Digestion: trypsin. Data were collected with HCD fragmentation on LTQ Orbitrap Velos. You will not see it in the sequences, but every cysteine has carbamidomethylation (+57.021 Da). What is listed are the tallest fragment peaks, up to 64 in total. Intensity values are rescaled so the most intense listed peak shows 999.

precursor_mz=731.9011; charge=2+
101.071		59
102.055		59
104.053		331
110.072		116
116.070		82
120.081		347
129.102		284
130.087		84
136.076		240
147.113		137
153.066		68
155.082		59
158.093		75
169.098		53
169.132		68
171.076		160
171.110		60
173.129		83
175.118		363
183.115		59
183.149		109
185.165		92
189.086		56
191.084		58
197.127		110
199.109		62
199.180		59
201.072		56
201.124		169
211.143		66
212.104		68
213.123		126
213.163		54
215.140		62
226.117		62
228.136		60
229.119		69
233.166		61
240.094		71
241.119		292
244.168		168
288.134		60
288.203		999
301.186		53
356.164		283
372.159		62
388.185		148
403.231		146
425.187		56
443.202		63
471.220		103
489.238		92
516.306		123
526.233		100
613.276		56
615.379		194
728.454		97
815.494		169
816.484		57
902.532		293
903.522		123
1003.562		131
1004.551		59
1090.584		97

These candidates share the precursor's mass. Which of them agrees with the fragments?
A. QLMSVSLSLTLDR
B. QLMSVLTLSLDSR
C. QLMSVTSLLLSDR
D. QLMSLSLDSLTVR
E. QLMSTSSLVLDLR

The answer is E.

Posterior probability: 0.99
Fragment matches: 101.071 a1, 104.053 imm(M), 158.093 y1-17, 171.076 internal ST-18, 173.129 internal SL-28, 175.118 y1, 189.086 internal ST, 201.124 internal SL, 229.119 internal LD, 288.203 y2, 356.164 b3-17, 403.231 y3, 443.202 b4-17, 516.306 y4, 615.379 y5, 728.454 y6, 815.494 y7, 902.532 y8, 1003.562 y9